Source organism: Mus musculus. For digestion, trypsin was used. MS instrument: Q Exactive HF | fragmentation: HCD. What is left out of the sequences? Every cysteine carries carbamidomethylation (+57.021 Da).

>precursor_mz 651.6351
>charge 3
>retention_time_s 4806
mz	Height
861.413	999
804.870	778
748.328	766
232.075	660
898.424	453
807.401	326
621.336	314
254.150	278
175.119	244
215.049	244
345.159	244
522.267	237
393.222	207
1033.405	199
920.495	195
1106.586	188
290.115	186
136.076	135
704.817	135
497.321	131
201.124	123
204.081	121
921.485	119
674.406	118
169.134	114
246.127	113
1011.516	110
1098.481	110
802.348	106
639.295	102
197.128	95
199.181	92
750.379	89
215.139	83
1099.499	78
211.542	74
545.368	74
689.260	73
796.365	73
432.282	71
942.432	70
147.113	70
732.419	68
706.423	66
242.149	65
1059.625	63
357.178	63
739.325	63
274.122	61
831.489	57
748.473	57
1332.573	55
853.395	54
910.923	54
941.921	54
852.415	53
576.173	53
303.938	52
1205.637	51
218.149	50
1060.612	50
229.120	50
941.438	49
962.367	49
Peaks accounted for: 136.076 Imm-Y | 175.119 y1 | 201.124 IS internal | 204.081 a2 | 229.120 EV internal | 232.075 b2 | 246.127 CL-CO internal | 274.122 CL internal | 345.159 b3 | 393.222 y3 | 522.267 y4 | 621.336 y5 | 639.295 y11^2 | 704.817 y12^2 | 739.325 y13-H2O^2 | 748.328 y13^2 | 750.379 y6 | 796.365 y14-NH3^2 | 804.870 y14^2 | 807.401 y7 | 852.415 y15-H2O^2 | 861.413 y15^2 | 1033.405 b9
First choice: ACLISMGYDLGEVEFAR plus a sodium ion in place of a proton (+21.982 Da), site not determined
Certainty: 0.90
Protein's organism: Mus musculus